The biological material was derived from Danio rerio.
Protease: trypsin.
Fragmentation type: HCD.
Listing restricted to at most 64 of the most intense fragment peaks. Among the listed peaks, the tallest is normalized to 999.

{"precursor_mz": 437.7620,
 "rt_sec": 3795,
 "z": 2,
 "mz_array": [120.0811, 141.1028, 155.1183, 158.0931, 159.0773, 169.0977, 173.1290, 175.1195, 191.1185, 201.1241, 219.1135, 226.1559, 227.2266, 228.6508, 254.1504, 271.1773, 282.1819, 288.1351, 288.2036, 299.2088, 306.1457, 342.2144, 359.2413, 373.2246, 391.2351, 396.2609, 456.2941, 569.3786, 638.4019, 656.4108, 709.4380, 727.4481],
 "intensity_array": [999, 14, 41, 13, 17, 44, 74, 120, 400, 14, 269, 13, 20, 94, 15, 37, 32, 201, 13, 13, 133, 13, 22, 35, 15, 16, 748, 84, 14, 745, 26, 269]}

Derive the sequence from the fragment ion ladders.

Neutral precursor mass: 873.509 Da, from m/z 437.7620 at charge 2+.

With water plus a proton (19.018) as the starting point, the y ladder from the C-terminus reads:
y1 175.1195: +156.1017 = R
y2 288.2036: +113.0841 = L/I
y3 359.2413: +71.0377 = A
y4 456.2941: +97.0528 = P
y5 569.3786: +113.0845 = L/I
y6 656.4108: +87.0322 = S
y7 727.4481: +71.0373 = A
MH+ - last y ion: 147.07 = F

b series, N-terminal end first, starting from the mass of a proton (1.007):
b2 219.1135: +218.1062 = possibly A + F (order not shown)
b3 306.1457: +87.0322 = S

Peptide: FASIPALR | calculated mass: 873.507 Da. The ladders do not distinguish L from I.

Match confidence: very high
Assignments: 175.1195 -> y1 +R, 288.2036 -> y2 +L, 359.2413 -> y3 +A, 456.2941 -> y4 +P, 228.6508 -> y4(2+), 569.3786 -> y5 +I, 656.4108 -> y6 +S, 727.4481 -> y7 +A, 219.1135 -> b2 +FA, 306.1457 -> b3 +S, 158.0931 -> y1-NH3, 271.1773 -> y2-NH3, 342.2144 -> y3-NH3, 638.4019 -> y6-H2O, 709.4380 -> y7-H2O, 288.1351 -> b3-H2O, 191.1185 -> a2, 141.1028 -> int(PA-CO), 159.0773 -> int(AS), 169.0977 -> int(PA), 173.1290 -> int(SI-CO), 201.1241 -> int(SI), 282.1819 -> int(IPA), 120.0811 -> immonium F